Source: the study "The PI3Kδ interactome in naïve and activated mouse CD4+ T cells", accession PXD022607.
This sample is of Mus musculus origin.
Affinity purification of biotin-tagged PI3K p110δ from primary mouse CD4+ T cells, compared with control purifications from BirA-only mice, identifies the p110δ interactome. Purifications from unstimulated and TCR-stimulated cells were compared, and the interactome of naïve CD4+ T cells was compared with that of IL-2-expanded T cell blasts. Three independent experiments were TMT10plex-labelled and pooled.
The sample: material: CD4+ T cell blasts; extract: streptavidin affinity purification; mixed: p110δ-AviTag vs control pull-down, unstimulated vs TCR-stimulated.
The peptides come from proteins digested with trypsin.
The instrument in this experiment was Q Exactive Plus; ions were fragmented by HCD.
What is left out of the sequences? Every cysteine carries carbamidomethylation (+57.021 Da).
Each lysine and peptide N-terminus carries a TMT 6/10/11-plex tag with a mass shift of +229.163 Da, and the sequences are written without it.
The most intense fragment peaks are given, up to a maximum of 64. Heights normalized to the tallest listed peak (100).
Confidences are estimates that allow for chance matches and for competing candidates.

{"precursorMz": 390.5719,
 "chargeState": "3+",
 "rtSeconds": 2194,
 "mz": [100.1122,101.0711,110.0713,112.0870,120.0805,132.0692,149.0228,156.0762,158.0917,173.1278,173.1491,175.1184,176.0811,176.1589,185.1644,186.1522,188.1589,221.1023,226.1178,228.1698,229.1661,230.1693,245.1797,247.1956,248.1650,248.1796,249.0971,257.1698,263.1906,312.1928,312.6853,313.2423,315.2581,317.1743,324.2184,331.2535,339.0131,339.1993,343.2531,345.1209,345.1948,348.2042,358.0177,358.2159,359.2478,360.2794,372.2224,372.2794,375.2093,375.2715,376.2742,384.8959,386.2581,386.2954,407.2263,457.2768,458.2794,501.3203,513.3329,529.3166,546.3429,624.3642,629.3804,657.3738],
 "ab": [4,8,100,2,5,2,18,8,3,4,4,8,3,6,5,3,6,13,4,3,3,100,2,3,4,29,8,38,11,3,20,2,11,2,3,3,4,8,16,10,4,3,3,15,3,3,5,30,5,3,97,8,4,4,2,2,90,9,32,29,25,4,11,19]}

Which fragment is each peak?
imm H at 110.0713, whole tag at 230.1693, y2++ at 257.1698, y4-NH3++ at 312.6853, b1 at 345.1948, y5-NH3++ at 348.2042, y1-NH3 at 359.2478, y1 at 376.2742, parent-NH3+++ at 384.8959, b2 at 458.2794, a3 at 501.3203, y2 at 513.3329, b3 at 529.3166, y4-NH3 at 624.3642, a5 at 629.3804, b5 at 657.3738

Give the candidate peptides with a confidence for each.
DIAAGHK
Assignment confidence: highly likely